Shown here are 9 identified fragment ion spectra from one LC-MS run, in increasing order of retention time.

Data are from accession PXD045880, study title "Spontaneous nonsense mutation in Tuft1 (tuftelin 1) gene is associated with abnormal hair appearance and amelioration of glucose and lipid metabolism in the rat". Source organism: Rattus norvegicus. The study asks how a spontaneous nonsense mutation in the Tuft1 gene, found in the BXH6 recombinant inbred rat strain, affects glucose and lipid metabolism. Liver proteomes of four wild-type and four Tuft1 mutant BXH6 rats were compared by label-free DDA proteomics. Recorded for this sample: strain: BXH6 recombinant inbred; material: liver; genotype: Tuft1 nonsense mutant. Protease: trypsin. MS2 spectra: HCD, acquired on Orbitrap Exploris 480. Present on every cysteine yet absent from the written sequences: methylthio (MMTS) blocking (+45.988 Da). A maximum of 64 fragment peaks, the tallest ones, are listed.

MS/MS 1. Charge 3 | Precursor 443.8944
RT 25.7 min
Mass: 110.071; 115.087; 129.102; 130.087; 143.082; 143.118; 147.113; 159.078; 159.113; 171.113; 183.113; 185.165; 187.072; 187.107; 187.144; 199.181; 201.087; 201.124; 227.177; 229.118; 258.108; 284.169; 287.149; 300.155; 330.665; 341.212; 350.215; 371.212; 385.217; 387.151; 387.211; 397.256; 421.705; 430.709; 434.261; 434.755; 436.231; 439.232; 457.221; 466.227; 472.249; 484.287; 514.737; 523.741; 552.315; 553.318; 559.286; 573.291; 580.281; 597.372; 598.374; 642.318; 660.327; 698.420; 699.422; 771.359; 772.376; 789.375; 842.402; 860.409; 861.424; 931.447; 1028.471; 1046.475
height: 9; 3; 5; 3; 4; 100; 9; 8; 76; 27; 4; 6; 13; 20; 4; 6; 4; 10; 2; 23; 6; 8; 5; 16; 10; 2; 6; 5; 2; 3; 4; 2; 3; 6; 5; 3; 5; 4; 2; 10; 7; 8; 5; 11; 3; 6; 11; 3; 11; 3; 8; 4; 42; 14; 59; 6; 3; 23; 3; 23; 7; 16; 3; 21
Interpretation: AVIDAAETSSTHK
Estimated confidence: confident
Intensity explained: 63%; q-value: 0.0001; Source protein: E3 ubiquitin/ISG15 ligase TRIM25 (Trim25, Q6P7B3)
Interpreted peaks: 147.113 (y1), 284.169 (y2), 385.217 (y3), 472.249 (y4), 559.286 (y5), 660.327 (y6), 330.665 (y6²⁺), 789.375 (y7), 860.409 (y8), 430.709 (y8²⁺), 931.447 (y9), 466.227 (y9²⁺), 1046.475 (y10), 523.741 (y10²⁺), 580.281 (y11²⁺), 171.113 (b2), 129.102 (y1-H2O), 130.087 (y1-NH3), 642.318 (y6-H2O), 771.359 (y7-H2O), 842.402 (y8-H2O), 421.705 (y8-H2O²⁺), 457.221 (y9-H2O²⁺), 514.737 (y10-H2O²⁺), 143.118 (a2), 115.087 (int. AA-CO), 143.082 (int. AA), 159.078 (int. DA-CO), 187.072 (int. DA), 201.087 (int. AE), 201.124 (int. ID-CO), 229.118 (int. ID), 258.108 (int. DAA), 300.155 (int. IDA), 387.151 (int. DAAE), 110.071 (immonium H)
Likely interfering peptide: SVTLSHIK, 2+, precursor 442.76. Ions: 187.107 (b2), 397.256 (y3), 484.287 (y4), 597.372 (y5), 698.420 (y6)

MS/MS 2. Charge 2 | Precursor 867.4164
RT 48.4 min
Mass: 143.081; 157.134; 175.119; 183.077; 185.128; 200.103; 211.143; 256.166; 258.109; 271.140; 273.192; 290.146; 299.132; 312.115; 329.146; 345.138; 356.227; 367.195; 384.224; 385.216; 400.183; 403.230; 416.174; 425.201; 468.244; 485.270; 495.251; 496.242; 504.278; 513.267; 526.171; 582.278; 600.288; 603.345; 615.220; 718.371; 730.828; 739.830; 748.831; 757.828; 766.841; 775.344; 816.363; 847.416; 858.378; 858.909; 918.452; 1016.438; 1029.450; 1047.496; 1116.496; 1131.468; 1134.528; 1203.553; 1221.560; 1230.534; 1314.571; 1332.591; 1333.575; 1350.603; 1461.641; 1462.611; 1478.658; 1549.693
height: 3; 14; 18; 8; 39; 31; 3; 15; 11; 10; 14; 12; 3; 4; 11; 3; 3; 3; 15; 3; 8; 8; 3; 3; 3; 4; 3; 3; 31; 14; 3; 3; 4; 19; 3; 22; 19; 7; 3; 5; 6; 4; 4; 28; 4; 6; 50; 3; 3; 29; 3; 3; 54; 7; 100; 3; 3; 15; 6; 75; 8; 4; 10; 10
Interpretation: LAAQESSEAEDVTIDR
Estimated confidence: confident
Intensity explained: 88%; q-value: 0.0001; Source protein: WASH complex subunit 2 (Washc2, Q80X08)
Interpreted peaks: 175.119 (y1), 290.146 (y2), 403.230 (y3), 504.278 (y4), 603.345 (y5), 718.371 (y6), 847.416 (y7), 918.452 (y8), 1047.496 (y9), 1134.528 (y10), 1221.560 (y11), 1350.603 (y12), 1478.658 (y13), 739.830 (y13²⁺), 1549.693 (y14), 185.128 (b2), 256.166 (b3), 384.224 (b4), 513.267 (b5), 385.216 (y3-H2O), 1203.553 (y11-H2O), 1332.591 (y12-H2O), 1333.575 (y12-NH3), 1461.641 (y13-NH3), 730.828 (y13-H2O²⁺), 766.841 (y14-NH3²⁺), 367.195 (b4-NH3), 495.251 (b5-H2O), 496.242 (b5-NH3), 1314.571 (b13-NH3), 157.134 (a2), 356.227 (a4), 485.270 (a5), 143.081 (int. AA), 200.103 (int. AQ), 258.109 (int. QE), 271.140 (int. AAQ), 329.146 (int. AQE), 345.138 (int. QES), 400.183 (int. AAQE), 416.174 (int. AQES)

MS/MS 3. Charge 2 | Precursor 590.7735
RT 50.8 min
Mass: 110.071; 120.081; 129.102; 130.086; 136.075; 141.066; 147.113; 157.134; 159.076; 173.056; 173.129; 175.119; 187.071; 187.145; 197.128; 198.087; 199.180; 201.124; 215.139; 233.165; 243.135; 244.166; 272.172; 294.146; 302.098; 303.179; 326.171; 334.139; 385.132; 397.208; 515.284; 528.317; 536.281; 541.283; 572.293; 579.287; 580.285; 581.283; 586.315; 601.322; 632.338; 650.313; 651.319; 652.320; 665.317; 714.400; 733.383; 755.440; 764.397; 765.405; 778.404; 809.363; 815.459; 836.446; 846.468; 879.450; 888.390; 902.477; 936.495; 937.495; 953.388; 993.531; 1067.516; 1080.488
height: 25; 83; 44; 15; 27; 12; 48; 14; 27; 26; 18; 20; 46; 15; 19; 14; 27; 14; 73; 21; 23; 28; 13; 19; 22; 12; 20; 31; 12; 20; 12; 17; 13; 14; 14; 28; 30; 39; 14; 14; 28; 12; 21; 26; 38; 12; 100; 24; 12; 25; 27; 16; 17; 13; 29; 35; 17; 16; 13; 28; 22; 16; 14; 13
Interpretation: DGETLEELM(ox)K
Estimated confidence: confident
Intensity explained: 21%; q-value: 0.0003; Source protein: Plastin-3 (Pls3, Q63598)
Interpreted peaks: 147.113 (y1), 294.146 (y2), 536.281 (y4), 665.317 (y5), 778.404 (y6), 879.450 (y7), 173.056 (b2), 302.098 (b3), 129.102 (y1-H2O), 130.086 (y1-NH3), 601.322 (y5-CH4SO), 714.400 (y6-CH4SO), 385.132 (b4-H2O)

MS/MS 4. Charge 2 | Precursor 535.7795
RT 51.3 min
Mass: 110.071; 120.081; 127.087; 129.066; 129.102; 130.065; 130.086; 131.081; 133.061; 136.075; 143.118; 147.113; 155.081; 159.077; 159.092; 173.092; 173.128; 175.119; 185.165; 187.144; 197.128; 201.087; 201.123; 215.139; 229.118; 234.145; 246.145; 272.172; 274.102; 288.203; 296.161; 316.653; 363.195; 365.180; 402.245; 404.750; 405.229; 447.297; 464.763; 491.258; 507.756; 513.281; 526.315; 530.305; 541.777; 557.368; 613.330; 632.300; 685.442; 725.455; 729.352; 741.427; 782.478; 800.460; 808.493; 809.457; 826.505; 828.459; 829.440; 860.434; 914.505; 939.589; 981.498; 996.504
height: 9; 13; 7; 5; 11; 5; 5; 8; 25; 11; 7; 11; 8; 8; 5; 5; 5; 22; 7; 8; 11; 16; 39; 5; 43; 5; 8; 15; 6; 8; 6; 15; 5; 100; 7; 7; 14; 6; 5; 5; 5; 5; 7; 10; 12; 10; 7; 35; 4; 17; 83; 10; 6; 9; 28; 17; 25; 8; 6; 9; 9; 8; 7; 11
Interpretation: DLLPPGDTSR
Estimated confidence: probable
Intensity explained: 41%; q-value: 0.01; Source protein: Dihydropyrimidinase (Dpys, Q63150)
Interpreted peaks: 175.119 (y1), 363.195 (y3), 632.300 (y6), 316.653 (y6²⁺), 729.352 (y7), 365.180 (y7²⁺), 229.118 (b2), 201.123 (a2), 274.102 (int. GDT)

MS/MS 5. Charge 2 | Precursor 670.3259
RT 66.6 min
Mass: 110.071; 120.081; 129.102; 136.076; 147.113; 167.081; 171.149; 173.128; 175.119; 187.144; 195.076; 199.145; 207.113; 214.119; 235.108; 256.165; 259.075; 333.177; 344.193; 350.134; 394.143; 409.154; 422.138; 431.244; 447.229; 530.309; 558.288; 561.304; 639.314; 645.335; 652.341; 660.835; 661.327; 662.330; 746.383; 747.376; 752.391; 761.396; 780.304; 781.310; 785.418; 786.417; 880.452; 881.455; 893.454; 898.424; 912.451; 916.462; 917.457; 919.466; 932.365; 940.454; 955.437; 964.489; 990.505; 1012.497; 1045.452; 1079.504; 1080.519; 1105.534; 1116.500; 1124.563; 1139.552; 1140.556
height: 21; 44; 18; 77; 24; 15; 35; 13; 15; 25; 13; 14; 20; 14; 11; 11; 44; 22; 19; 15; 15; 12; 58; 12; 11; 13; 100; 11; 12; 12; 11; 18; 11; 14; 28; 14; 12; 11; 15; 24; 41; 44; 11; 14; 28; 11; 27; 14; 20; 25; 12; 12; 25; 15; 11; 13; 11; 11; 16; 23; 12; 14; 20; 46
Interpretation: YADAGTVQDMLR
Estimated confidence: probable
Intensity explained: 16%; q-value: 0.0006
Interpreted peaks: 175.119 (y1), 662.330 (y5), 761.396 (y6), 919.466 (y8), 990.505 (y9), 1105.534 (y10), 235.108 (b2), 350.134 (b3), 207.113 (a2), 136.076 (immonium Y)
Likely interfering peptide: VVGAMQLYSVDR, 2+, precursor 669.35. Ions: 199.145 (b2), 256.165 (b3), 639.314 (y5), 752.391 (y6), 880.452 (y7), 1139.552 (y10)

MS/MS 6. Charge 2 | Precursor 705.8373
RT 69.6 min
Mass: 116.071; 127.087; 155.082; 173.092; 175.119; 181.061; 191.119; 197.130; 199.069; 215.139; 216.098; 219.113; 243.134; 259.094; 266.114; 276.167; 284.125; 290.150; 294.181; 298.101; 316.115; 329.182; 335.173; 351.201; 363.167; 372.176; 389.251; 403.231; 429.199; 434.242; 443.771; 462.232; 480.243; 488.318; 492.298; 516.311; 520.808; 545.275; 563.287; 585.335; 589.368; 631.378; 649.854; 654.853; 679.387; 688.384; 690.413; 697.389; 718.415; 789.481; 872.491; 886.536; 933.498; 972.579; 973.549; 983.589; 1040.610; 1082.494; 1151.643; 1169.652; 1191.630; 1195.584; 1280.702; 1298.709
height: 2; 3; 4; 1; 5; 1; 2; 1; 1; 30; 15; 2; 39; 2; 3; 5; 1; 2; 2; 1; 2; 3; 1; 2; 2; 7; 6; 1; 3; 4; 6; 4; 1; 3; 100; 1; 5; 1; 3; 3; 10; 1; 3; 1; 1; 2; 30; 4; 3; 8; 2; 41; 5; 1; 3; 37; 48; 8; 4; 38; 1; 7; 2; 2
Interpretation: SQLCSQSLEITR
Estimated confidence: probable
Intensity explained: 11%; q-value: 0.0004; Source protein: General vesicular transport factor p115 (Uso1, P41542)
Interpreted peaks: 175.119 (y1), 276.167 (y2), 389.251 (y3), 631.378 (y5), 718.415 (y6), 933.498 (y8), 1082.494 (y9), 1195.584 (y10), 216.098 (b2), 329.182 (b3), 199.069 (b2-NH3)
Likely interfering peptide: LEEGPPVTTVLTR, 2+, precursor 706.40. Ions: 243.134 (b2), 372.176 (b3), 429.199 (b4), 488.318 (y4), 589.368 (y5), 690.413 (y6), 789.481 (y7), 886.536 (y8), 983.589 (y9), 1040.610 (y10), 1169.652 (y11)

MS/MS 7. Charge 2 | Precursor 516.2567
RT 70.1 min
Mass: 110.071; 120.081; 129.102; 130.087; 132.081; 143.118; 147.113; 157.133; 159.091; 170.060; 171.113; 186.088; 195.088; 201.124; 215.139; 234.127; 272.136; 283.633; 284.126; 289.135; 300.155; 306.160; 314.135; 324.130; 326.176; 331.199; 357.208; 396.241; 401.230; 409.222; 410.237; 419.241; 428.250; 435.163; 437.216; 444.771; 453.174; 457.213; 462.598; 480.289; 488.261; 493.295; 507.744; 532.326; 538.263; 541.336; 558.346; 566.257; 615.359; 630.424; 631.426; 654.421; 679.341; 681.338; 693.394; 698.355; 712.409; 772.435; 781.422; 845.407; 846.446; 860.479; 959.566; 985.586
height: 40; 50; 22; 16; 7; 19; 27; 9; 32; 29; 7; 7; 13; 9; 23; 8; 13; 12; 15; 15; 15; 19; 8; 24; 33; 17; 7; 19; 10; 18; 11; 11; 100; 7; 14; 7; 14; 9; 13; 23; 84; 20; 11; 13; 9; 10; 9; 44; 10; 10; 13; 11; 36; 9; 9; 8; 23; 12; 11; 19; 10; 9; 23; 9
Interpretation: WFQLYM(ox)K
Estimated confidence: confident
Intensity explained: 20%; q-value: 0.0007; Source protein: 2-Hydroxyacid oxidase 2 (Hao2, Q07523)
Interpreted peaks: 147.113 (y1), 457.213 (y3), 698.355 (y5), 845.407 (y6), 129.102 (y1-H2O), 130.087 (y1-NH3), 681.338 (y5-NH3), 781.422 (y6-CH4SO), 306.160 (a2), 507.744 (precursor-NH3²⁺), 120.081 (immonium F), 159.091 (immonium W)

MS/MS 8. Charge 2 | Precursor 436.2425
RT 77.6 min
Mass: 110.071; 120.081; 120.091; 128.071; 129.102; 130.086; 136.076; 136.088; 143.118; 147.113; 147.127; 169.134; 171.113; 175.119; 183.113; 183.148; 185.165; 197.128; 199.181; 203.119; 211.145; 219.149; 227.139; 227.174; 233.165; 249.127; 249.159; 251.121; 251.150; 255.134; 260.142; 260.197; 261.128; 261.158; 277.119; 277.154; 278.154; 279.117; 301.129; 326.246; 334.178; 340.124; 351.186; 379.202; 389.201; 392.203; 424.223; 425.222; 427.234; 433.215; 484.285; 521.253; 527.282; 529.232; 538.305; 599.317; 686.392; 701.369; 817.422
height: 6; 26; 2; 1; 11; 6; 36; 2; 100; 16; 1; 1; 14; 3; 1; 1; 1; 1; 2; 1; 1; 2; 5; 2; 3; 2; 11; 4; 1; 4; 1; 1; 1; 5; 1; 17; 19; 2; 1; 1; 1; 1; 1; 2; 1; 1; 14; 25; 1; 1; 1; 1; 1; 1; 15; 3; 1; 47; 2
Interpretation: GIYLFMK
Estimated confidence: probable
Intensity explained: 86%; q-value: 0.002
Interpreted peaks: 147.113 (y1), 278.154 (y2), 425.222 (y3), 538.305 (y4), 701.369 (y5), 351.186 (y5²⁺), 171.113 (b2), 334.178 (b3), 129.102 (y1-H2O), 130.086 (y1-NH3), 260.142 (y2-H2O), 261.128 (y2-NH3), 143.118 (a2), 427.234 (precursor-H2O²⁺), 233.165 (int. LF-CO), 249.159 (int. IY-CO), 251.121 (int. FM-CO), 261.158 (int. LF), 277.154 (int. IY), 279.117 (int. FM), 392.203 (int. LFM), 424.223 (int. YLF), 120.081 (immonium F), 136.076 (immonium Y)

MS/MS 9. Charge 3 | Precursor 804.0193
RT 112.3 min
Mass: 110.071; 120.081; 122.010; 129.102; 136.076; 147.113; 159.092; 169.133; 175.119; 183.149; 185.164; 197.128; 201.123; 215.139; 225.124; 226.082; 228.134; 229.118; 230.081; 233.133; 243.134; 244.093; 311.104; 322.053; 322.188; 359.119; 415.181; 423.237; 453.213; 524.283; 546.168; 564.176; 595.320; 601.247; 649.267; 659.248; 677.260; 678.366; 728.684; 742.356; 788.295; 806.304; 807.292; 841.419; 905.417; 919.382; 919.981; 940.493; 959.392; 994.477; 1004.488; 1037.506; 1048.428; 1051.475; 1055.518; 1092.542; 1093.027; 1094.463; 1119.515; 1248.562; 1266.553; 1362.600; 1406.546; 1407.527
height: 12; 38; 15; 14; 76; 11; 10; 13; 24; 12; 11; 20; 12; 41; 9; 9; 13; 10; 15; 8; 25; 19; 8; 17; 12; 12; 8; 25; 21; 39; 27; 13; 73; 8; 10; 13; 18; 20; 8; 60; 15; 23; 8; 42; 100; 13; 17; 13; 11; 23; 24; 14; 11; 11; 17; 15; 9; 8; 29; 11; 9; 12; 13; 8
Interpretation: ELCDGLELENEDVYM(ox)ATTFR
Estimated confidence: confident
Intensity explained: 73%; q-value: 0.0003; Source protein: Cytosolic 10-formyltetrahydrofolate dehydrogenase (Aldh1l1, P28037)
Interpreted peaks: 175.119 (y1), 322.188 (y2), 423.237 (y3), 524.283 (y4), 595.320 (y5), 742.356 (y6), 905.417 (y7), 453.213 (y7²⁺), 1004.488 (y8), 1119.515 (y9), 1248.562 (y10), 1362.600 (y11), 243.134 (b2), 564.176 (b5), 677.260 (b6), 806.304 (b7), 919.382 (b8), 1048.428 (b9), 1406.546 (b12), 841.419 (y7-CH4SO), 940.493 (y8-CH4SO), 1055.518 (y9-CH4SO), 225.124 (b2-H2O), 546.168 (b5-H2O), 659.248 (b6-H2O), 788.295 (b7-H2O), 215.139 (a2), 649.267 (a6), 226.082 (int. EN-H2O), 244.093 (int. EN), 311.104 (int. YM(ox)), 322.053 (int. CDG), 359.119 (int. NED), 415.181 (int. DGLE), 120.081 (immonium F), 136.076 (immonium Y)